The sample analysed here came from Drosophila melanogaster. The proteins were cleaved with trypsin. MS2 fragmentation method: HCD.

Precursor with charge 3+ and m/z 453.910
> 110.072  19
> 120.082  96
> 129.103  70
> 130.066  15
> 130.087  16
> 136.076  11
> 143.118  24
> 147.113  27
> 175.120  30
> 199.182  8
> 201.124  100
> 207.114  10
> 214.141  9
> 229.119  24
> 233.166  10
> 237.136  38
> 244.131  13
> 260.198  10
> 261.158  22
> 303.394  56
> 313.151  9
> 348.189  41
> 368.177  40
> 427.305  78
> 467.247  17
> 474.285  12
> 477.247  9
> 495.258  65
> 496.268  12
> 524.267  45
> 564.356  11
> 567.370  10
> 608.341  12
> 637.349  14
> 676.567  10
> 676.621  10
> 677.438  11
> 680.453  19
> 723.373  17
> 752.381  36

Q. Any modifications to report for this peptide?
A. Nope.

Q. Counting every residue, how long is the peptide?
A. Number of residues: 12.

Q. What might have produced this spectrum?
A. VHMVGIDIFSNK
Match confidence: very strong

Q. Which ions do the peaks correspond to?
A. [(110.072, "immonium H"), (120.082, "immonium F"), (129.103, "y1-H2O"), (130.087, "y1-NH3"), (147.113, "y1"), (201.124, "int ID-CO"), (229.119, "int ID"), (237.136, "b2"), (244.131, "y2-NH3"), (261.158, "y2"), (348.189, "y3"), (368.177, "b3"), (467.247, "b4"), (477.247, "y4-H2O"), (495.258, "y4"), (524.267, "b5"), (608.341, "y5"), (637.349, "b6"), (723.373, "y6"), (752.381, "b7")]

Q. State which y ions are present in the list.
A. y1, y2, y3, y4, y5 and y6.

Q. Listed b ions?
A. b2, b3, b4, b5, b6 and b7.